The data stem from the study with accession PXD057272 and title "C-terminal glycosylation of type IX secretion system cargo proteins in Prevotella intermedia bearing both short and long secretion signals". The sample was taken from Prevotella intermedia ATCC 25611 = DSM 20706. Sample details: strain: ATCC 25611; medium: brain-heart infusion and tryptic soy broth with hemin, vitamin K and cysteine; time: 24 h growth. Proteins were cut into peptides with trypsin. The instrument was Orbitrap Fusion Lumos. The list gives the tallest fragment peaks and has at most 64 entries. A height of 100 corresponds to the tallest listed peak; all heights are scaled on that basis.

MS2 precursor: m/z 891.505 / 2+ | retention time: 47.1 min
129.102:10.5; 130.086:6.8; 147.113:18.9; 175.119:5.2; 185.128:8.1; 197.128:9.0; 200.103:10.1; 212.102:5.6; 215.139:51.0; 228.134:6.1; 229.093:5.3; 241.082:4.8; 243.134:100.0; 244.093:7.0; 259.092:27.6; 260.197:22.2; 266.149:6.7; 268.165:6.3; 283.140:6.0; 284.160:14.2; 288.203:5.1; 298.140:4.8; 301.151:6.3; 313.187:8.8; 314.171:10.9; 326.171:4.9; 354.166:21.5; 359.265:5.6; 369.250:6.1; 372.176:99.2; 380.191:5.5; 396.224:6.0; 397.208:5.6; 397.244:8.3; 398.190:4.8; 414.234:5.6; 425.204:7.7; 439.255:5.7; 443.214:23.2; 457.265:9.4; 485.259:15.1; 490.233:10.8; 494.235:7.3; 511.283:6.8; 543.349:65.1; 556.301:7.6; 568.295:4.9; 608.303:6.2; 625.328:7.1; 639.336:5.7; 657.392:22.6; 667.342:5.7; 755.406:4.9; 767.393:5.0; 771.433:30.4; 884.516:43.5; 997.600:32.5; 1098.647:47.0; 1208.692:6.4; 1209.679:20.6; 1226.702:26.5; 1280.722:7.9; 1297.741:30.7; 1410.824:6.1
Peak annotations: y1-H2O (129.102) | y1-NH3 (130.086) | y1 (147.113) | LA internal (185.128) | AQ internal (200.103) | NP internal (212.102) | a2 (215.139) | LN internal (228.134) | NN internal (229.093) | EE-H2O internal (241.082) | b2 (243.134) | EE internal (259.092) | y2 (260.197) | PSV-H2O internal (266.149) | AQT-H2O internal (283.140) | PSV internal (284.160) | AQT internal (301.151) | LAQ internal (313.187) | ELA internal (314.171) | b3-H2O (354.166) | y3 (359.265) | b3 (372.176) | PSVI internal (397.244) | LAQT internal (414.234) | EELA internal (443.214) | a4 (457.265) | b4 (485.259) | y5 (543.349) | b5 (556.301) | y6 (657.392) | b7-H2O (767.393) | y7 (771.433) | y8 (884.516) | y9 (997.600) | y10 (1098.647) | y11-H2O (1208.692) | y11-NH3 (1209.679) | y11 (1226.702) | y12-NH3 (1280.722) | y12 (1297.741) | y13 (1410.824)
Possible identities: {"IEELAQTLLNNPSVIK": "99%"}
PTMs: none; Calculated monoisotopic mass: 1780.9935 Da; Explained intensity: 86%; Bonds covered: 13 of 15; Order taken from the database: I1-E2, P12-S13